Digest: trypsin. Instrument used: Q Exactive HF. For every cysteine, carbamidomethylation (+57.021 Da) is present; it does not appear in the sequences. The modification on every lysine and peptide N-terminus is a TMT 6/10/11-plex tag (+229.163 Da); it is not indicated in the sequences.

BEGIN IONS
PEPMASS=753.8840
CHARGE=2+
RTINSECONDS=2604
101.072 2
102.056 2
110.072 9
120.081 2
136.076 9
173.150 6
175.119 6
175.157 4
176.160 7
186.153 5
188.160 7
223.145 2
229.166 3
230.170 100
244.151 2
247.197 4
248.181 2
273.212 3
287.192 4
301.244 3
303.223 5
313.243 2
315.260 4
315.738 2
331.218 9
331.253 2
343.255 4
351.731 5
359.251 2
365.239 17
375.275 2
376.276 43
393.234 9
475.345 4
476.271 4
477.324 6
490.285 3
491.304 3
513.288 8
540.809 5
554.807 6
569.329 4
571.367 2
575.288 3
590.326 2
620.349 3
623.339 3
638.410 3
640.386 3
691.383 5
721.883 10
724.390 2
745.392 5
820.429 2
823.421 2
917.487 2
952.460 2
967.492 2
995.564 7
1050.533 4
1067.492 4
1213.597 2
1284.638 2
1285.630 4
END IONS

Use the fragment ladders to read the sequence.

A neutral mass of 1505.753 Da follows from the precursor at m/z 753.8840 with charge 2+.

The y series is read from the C-terminus and starts from water plus a proton (19.018):
y1 376.276: +357.258 = K(+229.16)
y2 491.304: +115.028 = D
y3 620.349: +129.045 = E
y4 691.383: +71.034 = A
y5 820.429: +129.046 = E
y6 967.492: +147.063 = F
Delta (MH+ - last y): 539.27 = tentatively M(+15.99) + Y, after taking off the terminal +229.16, order unknown

From these steps alone: <539.27>FEAEDK.

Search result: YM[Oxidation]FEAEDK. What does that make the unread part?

539.27 Da is [TMT6plex]-YM[Oxidation], whose residues add up to 539.262.
Peptide mass: 1505.748 Da (calculated).

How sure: 99%
What each peak is:
whole tag	230.170
y1	376.276
a1	365.239
p-64^2	721.883
immonium Y	136.076
b1	393.234
y4	691.383
b2-64	476.271
y7-64	1050.533
b7-64	1067.492
y2	491.304
b3-64	623.339
y3	620.349
immonium F	120.081
b5-64	823.421
y5	820.429
y6	967.492
y1-17	359.251
b6-64	952.460
immonium E	102.056